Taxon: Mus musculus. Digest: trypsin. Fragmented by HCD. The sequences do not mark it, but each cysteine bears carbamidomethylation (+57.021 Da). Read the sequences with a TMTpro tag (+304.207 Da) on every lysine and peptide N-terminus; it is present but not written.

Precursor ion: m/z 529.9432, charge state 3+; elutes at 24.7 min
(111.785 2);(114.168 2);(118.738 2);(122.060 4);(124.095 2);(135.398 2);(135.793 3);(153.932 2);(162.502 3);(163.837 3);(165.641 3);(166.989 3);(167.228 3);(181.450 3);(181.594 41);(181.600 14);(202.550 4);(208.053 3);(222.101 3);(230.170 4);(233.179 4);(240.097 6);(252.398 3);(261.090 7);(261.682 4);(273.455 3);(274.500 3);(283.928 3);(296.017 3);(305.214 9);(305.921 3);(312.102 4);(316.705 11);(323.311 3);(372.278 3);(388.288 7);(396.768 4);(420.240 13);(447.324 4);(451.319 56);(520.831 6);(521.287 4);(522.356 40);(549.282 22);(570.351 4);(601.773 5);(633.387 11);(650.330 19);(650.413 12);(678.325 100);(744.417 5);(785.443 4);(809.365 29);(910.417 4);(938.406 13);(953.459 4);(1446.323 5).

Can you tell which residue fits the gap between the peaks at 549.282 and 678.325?
The residue mass of glutamate (E) is 129.043, which matches the gap of 129.043.

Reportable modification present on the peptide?
No, none to report.

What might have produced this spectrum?
- DEEMEQAK (firm)

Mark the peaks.
y1 = 451.32; y2 = 522.36; y2^2+ = 261.68; y3 = 650.41; b1 = 420.24; b2 = 549.28; b3 = 678.33; b4 = 809.37; b5 = 938.41; y3-17 = 633.39; a2 = 521.29; a3 = 650.33; a5 = 910.42; int EM = 261.09; tag ion = 305.21

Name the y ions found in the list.
y1, y2 and y3.

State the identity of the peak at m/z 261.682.
m/z 261.682 corresponds to y2^2+, i.e. the last 2 residues (AK), charge 2+.

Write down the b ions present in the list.
b1, b2, b3, b4 and b5.